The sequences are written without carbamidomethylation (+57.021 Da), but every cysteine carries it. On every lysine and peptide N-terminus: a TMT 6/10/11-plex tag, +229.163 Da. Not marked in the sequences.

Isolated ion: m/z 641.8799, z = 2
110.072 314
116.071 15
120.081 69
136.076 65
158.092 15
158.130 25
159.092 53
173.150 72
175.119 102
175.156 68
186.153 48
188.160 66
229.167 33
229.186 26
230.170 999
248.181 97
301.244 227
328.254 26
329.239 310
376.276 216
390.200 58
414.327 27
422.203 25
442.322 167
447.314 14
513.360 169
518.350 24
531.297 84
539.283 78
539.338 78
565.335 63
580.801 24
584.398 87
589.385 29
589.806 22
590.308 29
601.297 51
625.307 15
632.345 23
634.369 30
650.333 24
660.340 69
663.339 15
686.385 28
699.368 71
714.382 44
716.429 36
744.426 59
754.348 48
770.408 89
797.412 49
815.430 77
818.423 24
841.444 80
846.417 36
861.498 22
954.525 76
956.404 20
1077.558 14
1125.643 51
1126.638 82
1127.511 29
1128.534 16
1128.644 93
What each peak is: 376.28 -> y1, 539.34 -> y2, 699.37 -> y3, 770.41 -> y4, 841.44 -> y5, 954.53 -> y6, 329.24 -> b1, 442.32 -> b2, 513.36 -> b3, 584.40 -> b4, 744.43 -> b5, 301.24 -> a1, 414.33 -> a2, 716.43 -> a5, 136.08 -> imm Y, 230.17 -> whole tag
Top candidate: VLAACYK (high)
Cleavages seen: 6 of 6
Protein match: Fructose-bisphosphate aldolase C-B (aldocb, Q8JH70)
Residues: 209-215
Observed mass: 1281.745 Da

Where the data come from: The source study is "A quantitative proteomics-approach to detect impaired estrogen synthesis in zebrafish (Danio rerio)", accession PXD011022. Sample origin: Danio rerio. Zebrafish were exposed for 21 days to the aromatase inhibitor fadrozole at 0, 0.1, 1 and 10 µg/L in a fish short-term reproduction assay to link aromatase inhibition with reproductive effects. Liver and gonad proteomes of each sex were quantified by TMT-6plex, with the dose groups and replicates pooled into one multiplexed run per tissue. Sample conditions: material: testis; time: 21 days exposure. Enzyme: trypsin. The instrument used was Q Exactive.